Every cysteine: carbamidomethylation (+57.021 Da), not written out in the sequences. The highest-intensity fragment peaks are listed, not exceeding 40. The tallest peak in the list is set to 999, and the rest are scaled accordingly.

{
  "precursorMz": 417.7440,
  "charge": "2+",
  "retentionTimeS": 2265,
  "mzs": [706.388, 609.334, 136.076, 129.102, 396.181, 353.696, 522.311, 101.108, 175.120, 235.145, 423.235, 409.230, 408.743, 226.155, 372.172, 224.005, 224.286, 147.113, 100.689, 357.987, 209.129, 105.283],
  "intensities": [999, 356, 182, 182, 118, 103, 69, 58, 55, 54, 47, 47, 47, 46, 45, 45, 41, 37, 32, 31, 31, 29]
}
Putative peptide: KPNGKYK (confidence 85%)
Modifications: none | Precursor error: -3.0 ppm | Matched intensity: 79% | Bond coverage: 3 of 6 | Protein's organism: Saccharomyces cerevisiae | Measured neutral mass: 833.473 Da | Residues the ladder does not order: N3-Y6
Peak assignments: 101.108 -> a1; 129.102 -> y1-H2O; 136.076 -> Imm-Y; 147.113 -> y1; 209.129 -> b2-NH3; 226.155 -> b2; 353.696 -> y6^2; 408.743 -> parent-H2O^2; 409.230 -> parent-NH3^2; 609.334 -> y5; 706.388 -> y6

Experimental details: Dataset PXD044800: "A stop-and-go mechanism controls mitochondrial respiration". Source organism: Saccharomyces cerevisiae. Sample conditions: material: mitochondria. Protease for the digest: trypsin. For these measurements the instrument was Orbitrap Exploris 480.